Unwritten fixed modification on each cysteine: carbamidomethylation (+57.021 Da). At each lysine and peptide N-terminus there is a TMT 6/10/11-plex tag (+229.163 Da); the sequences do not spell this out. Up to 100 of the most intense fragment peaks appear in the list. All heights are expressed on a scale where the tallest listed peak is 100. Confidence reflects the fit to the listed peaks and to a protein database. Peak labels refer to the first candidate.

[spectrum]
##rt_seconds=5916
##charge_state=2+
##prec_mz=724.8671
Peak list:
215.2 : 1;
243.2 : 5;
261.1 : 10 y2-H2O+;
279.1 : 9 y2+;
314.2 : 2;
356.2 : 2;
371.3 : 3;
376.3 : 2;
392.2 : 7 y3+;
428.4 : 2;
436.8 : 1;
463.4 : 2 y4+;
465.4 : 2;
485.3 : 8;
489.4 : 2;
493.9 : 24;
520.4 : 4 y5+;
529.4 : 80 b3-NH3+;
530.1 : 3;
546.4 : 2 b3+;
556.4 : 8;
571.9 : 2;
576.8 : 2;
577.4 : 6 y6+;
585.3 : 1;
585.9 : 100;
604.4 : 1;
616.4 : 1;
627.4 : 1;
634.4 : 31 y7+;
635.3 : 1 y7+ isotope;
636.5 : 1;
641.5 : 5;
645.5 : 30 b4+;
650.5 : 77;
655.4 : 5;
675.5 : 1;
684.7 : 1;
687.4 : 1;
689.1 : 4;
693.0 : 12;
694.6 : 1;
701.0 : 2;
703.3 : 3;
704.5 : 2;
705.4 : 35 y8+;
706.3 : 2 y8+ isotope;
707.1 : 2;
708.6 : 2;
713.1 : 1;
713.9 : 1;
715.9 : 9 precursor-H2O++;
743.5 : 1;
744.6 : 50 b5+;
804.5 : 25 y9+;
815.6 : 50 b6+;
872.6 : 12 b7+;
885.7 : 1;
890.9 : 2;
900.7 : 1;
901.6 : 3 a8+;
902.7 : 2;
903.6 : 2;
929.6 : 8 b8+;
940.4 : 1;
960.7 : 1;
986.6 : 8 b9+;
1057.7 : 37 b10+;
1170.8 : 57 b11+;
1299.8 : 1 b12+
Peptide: NDSVVAGGGAIEM
Assignment confidence: 99%
Molecular formula: C57[13C]4H102N15[15N]O22S
Precursor mass error: +1.1 ppm
Matched intensity: 61%
Source protein: T-complex protein 1 subunit eta (CCT7, Q99832)
Species: Homo sapiens
Specificity: one end was not made by the enzyme

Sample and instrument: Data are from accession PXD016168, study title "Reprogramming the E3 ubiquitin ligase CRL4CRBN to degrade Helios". Species of origin: Homo sapiens. Sample details: run type: fraction series; strain: Jurkat; material: cells; health: T-cell acute lymphoblastic leukemia cell line; time: 4 hours; tmt channels: vehicle (DMSO) x3, ALV1 1 µM, ALV2 1 µM; fraction: 18. Cleavage enzyme: trypsin. Acquisition: CID on Orbitrap Fusion Lumos. The fragment scans are low resolution (about ±0.5 m/z).